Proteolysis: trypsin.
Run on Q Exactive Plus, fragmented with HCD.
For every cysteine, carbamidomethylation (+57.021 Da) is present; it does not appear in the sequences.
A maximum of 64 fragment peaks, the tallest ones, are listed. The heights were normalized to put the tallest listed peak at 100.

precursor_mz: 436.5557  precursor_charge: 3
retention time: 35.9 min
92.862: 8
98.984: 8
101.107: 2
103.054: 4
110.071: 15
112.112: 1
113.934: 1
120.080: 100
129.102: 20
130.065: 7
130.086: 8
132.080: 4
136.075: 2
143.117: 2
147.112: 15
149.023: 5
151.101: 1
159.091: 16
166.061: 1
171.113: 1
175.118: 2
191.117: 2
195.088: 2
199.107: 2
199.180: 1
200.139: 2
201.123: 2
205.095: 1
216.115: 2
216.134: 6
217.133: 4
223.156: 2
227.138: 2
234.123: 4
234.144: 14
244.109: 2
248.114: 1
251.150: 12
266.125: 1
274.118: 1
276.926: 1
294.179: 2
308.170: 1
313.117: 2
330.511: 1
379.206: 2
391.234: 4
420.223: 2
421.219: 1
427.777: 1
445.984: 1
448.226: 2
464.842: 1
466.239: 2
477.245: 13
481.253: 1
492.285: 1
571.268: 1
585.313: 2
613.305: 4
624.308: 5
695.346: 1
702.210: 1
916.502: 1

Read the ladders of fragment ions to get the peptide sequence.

Given a precursor m/z of 436.5557 and a charge of 3+, the neutral mass equals 1306.645 Da.

Series: y; read from: C-terminus; start: water plus a proton (19.018):
y1 147.112: +128.094 = K
y2 234.144: +87.032 = S
y3 420.223: +186.079 = W
y4 477.245: +57.022 = G
y5 624.308: +147.063 = F
y6 695.346: +71.038 = A
From: last y ion; to: whole peptide (MH+); difference: 612.31 = residues left unassigned

b series, reading in from the N-terminus, initial value a proton (1.007):
b2 251.150: +250.143 = possibly H + L/I
b3 308.170: +57.020 = G
b4 379.206: +71.036 = A
b5 466.239: +87.033 = S
b6 613.305: +147.066 = F

These singly charged ions give only part of the sequence: [gap 250.143]GASFAFGWSK.

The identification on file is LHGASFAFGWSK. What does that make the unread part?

The gap of 250.143 is LH, calculated 250.143.
Total: 1306.646 Da calculated, 1306.645 Da from the precursor.

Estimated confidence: very high
What each peak is: Imm-K 101.107 | Imm-H 110.071 | Imm-F 120.080 | y1-H2O 129.102 | y1-NH3 130.086 | y1 147.112 | Imm-W 159.091 | internal HG 195.088 | internal FG 205.095 | y2-H2O 216.134 | a2 223.156 | y2 234.144 | internal GW 244.109 | b2 251.150 | internal HGA 266.125 | internal WS 274.118 | b3 308.170 | b4 379.206 | y3 420.223 | b5-H2O 448.226 | b5 466.239 | y4 477.245 | a6 585.313 | b6 613.305 | y5 624.308 | y6 695.346